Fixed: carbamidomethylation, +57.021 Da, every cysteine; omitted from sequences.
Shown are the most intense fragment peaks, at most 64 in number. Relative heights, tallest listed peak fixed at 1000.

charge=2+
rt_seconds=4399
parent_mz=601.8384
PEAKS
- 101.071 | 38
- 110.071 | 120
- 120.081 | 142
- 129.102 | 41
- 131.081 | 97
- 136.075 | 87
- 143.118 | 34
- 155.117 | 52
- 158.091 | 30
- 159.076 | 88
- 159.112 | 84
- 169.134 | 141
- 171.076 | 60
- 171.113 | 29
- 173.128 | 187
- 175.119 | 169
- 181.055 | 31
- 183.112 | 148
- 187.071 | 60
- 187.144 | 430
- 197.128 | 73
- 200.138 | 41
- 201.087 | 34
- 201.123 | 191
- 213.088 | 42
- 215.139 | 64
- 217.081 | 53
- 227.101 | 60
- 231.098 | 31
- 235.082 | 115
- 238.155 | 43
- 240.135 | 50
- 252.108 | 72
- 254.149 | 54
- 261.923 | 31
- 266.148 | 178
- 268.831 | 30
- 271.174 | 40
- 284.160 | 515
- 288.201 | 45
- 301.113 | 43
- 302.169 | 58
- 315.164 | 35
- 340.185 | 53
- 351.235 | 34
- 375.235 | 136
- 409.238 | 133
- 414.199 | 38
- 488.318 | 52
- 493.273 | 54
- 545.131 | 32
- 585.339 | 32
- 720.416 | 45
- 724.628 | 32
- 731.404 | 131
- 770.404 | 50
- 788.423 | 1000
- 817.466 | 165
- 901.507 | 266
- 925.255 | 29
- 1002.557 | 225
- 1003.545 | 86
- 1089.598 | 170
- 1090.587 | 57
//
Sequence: ISTIGENISIR (prob. 0.99)
Mods: none
Chemical formula: C51H91N15O18
Bond coverage: 9 of 10
Observed mass: 1201.662 Da
Order taken from the database: E6-N7
Assignments:
ion	m/z
y7	788.423
b3-H2O	284.160
internal TI-CO	187.144
y8	901.507
y9	1002.557
b2	201.123
a2	173.128
y10	1089.598
y1	175.119
b2-H2O	183.112
y3	375.235
y6	731.404
internal GE-CO	159.076
internal TI-H2O	197.128
internal TI	215.139
internal GE	187.071
b3	302.169
y9-NH3++	493.273
y4	488.318
y7-H2O	770.404
y2	288.201
internal GEN	301.113
y2-NH3	271.174
internal IGEN	414.199
internal NIS	315.164
internal IG-CO	143.118
y5-NH3	585.339
y1-NH3	158.091
internal IG	171.113

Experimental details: Proteolysis: trypsin. Fragmentation by HCD; spectra measured on Q Exactive.